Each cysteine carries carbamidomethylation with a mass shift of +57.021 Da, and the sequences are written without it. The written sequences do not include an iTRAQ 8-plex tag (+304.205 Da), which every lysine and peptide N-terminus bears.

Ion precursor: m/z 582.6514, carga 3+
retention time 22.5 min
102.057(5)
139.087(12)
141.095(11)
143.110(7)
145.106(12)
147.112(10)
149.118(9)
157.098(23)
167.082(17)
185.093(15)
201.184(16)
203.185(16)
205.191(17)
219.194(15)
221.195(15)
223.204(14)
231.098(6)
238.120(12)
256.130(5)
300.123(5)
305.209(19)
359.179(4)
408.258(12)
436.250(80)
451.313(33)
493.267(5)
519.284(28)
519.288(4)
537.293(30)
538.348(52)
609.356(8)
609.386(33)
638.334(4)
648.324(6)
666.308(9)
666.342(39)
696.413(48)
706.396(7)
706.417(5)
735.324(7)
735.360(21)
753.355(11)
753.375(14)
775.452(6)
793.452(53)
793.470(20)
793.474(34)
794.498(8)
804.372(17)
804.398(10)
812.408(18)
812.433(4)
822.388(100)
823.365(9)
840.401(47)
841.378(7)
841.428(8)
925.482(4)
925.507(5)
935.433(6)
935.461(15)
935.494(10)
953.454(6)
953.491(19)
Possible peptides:
- MTESSLPSASK | 0.99
Chemical formula: C60[13C]14H128N18[15N]2O25S; Theoretical neutral mass: 1744.9491 Da; Error: -9.5 ppm; Source protein: Myosin heavy chain 11 (MYH11, A0ABI7XLU1); Position in protein: 641-651; Protein's organism: Felis catus; Order taken from the database: none
Fragment matches: y1 451.313; y2 538.348; y3 609.386; y4 696.413; y5 793.470; b1 436.250; b2 537.293; b3 666.342; b4 753.375; b5 840.401; b6 953.491; y5-H2O 775.452; b2-H2O 519.288; b3-H2O 648.324; b4-H2O 735.360; b5-H2O 822.388; b6-H2O 935.494; a1 408.258; a5 812.408; int PS-CO 157.098; int PS-H2O 167.082; int PS 185.093; int TE 231.098; int PSA-H2O 238.120; int PSA 256.130; whole tag 305.209

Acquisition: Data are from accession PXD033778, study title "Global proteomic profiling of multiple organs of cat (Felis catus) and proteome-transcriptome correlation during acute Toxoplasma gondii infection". The material is from Felis catus. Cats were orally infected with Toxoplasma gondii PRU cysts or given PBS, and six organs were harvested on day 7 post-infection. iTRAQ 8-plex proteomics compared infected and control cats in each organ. Experimental condition: time: 7 days post-infection. The protease used was trypsin. For these measurements the instrument was TripleTOF 5600.